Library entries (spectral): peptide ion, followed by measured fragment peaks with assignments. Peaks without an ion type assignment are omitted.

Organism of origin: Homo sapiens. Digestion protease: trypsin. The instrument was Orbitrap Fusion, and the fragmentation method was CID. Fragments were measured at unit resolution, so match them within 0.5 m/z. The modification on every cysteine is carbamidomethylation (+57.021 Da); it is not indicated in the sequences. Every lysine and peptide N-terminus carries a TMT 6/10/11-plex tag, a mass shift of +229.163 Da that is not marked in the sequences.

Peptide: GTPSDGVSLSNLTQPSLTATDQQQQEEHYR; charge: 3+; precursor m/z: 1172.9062
572.43 / 176 b4; 604.30 / 317 y4; 687.36 / 999 b5 or y17+++; 744.33 / 179 b6;
817.46 / 201 y13++; 843.47 / 432 b7; 861.52 / 614 y6; 917.92 / 221 y15++;
966.18 / 833 y16++; 1080.97 / 210 y18++; 1117.67 / 327 y8; 1130.63 / 455 b10;
1238.06 / 273 y21++; 1245.60 / 620 y9; 1338.07 / 217 y23++; 1458.86 / 309 b13;
1460.00 / 347 b13 isotope; 1568.90 / 199 b14-H2O; 1586.92 / 844 b14; 1587.87 / 789 b14 isotope;
1931.02 / 490 y16; 1932.00 / 652 y16 isotope
Confidence: 99%

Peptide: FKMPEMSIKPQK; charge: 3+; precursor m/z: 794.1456
376.28 / 82 y1; 479.92 / 117 y4++; 536.51 / 48 y5++; 579.99 / 43 y6++;
601.44 / 546 y3; 602.44 / 160 y3 isotope; 611.92 / 52 b6++; 645.42 / 156 y7++;
655.53 / 113 b7++; 703.01 / 48 b8-H2O++; 712.18 / 118 b8++; 734.56 / 74 b2;
758.65 / 192 y9++; 823.96 / 83 y10++; 865.70 / 167 b3; 866.78 / 54 b3 isotope;
890.76 / 999 b9++; 958.72 / 157 y4; 1003.00 / 138 y11++ or b11++; 1091.74 / 161 b5;
1092.72 / 72 b5 isotope; 1422.86 / 51 b8
Confidence: 99%

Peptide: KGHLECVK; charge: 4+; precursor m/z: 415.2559
298.88 / 129 b4+++; 318.26 / 203 y3++; 341.98 / 999 b5+++; 376.28 / 706 y1;
377.29 / 142 y1 isotope; 391.36 / 676 b3++; 395.32 / 739 b6+++; 447.99 / 255 b4++;
475.44 / 283 y2; 476.41 / 29 y2 isotope; 512.39 / 580 b5++; 592.50 / 404 b6++;
635.31 / 308 y3; 636.36 / 51 y3 isotope
Confidence: 99%

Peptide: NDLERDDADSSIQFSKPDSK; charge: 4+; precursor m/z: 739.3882
459.18 / 257 b2; 463.43 / 336 y2; 486.98 / 104 b6++; 544.37 / 690 a3 or b7++;
560.40 / 239 y6++ or y3-H2O; 637.40 / 999 b9++; 675.38 / 500 y4; 676.39 / 143 y4 isotope;
701.41 / 126 b4; 724.47 / 107 b11++; 760.85 / 356 b16+++; 831.71 / 635 b18+++;
841.43 / 622 y11++; 934.68 / 858 y13++
Confidence: 99%

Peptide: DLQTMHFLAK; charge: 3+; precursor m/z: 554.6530
345.19 / 45 b1; 376.26 / 311 y1; 377.25 / 53 y1 isotope; 422.86 / 156 y5++;
447.35 / 313 y2; 448.42 / 109 y2 isotope; 478.42 / 999 b6++; 548.72 / 84 prec-H2O+++;
560.50 / 213 y3; 561.42 / 52 y3 isotope; 586.33 / 45 b3; 608.59 / 267 b8++;
644.05 / 127 b9++; 687.38 / 97 b4; 707.46 / 336 y4; 708.61 / 165 y4 isotope;
818.48 / 258 b5; 819.46 / 87 b5 isotope
Confidence: 99%